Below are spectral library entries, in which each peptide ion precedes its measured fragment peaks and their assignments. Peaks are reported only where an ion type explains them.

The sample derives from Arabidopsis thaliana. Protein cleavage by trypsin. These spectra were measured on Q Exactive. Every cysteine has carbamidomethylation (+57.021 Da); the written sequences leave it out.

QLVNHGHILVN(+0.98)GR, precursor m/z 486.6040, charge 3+
- [101.071, 0.12] = a1
- [110.071, 0.37] = immonium H
- [175.119, 0.20] = y1
- [195.088, 0.14] = internal-HG
- [214.154, 0.22] = a2
- [224.139, 0.10] = b2-H2O
- [232.140, 1.00] = y2
- [347.167, 0.39] = y3
- [384.698, 0.35] = b7-H2O^2+
- [385.192, 0.28] = b7-NH3^2+
- [441.239, 0.11] = b8-H2O^2+
- [441.734, 0.10] = b8-NH3^2+
- [446.235, 0.52] = y4
- [480.599, 0.45] = prec-H2O^3+
- [502.276, 0.21] = y9^2+
- [559.318, 0.74] = y5
- [608.830, 0.23] = y11^2+
- [672.404, 0.33] = y6
- [768.385, 0.11] = b7-H2O
- [769.372, 0.34] = b7-NH3
- [809.459, 0.10] = y7
- [866.478, 0.17] = y8
Estimated probability: 99%